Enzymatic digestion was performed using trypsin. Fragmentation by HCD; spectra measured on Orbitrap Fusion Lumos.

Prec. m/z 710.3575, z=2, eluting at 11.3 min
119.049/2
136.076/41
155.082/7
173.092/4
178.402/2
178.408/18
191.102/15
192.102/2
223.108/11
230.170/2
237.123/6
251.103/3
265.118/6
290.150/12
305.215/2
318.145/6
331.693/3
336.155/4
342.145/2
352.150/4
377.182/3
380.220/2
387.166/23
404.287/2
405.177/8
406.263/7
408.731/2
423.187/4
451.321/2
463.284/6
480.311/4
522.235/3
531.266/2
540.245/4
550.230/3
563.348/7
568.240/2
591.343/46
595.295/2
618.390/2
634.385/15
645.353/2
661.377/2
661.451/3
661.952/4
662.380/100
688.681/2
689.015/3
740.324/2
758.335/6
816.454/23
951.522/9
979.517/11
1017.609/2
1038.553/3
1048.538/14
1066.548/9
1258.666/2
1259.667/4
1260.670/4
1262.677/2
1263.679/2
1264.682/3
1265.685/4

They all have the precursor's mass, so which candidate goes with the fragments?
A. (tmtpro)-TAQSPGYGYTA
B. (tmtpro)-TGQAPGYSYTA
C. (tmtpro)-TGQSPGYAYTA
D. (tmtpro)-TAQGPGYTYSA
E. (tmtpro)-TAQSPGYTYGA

B
The matched b and y ions number 3 for A, 9 for B, 5 for C, 5 for D and 1 for E.

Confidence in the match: confident, 99%
What each peak is: 136.076 = Y immonium, 155.082 = int. PG, 173.092 = y2-18, 191.102 = y2, 223.108 = int. YS-28, 237.123 = int. YT-28, 251.103 = int. YS, 265.118 = int. YT, 305.215 = cleaved tag, 318.145 = int. PGY, 336.155 = y3-18, 352.150 = int. SYT, 405.177 = int. PGYS, 406.263 = b1, 423.187 = y4-18, 463.284 = b2, 563.348 = a3, 568.240 = int. PGYSY, 591.343 = b3, 634.385 = a4, 645.353 = b4-17, 662.380 = b4, 740.324 = y7-18, 758.335 = y7, 816.454 = b6, 951.522 = a7, 979.517 = b7, 1038.553 = a8, 1048.538 = b8-18, 1066.548 = b8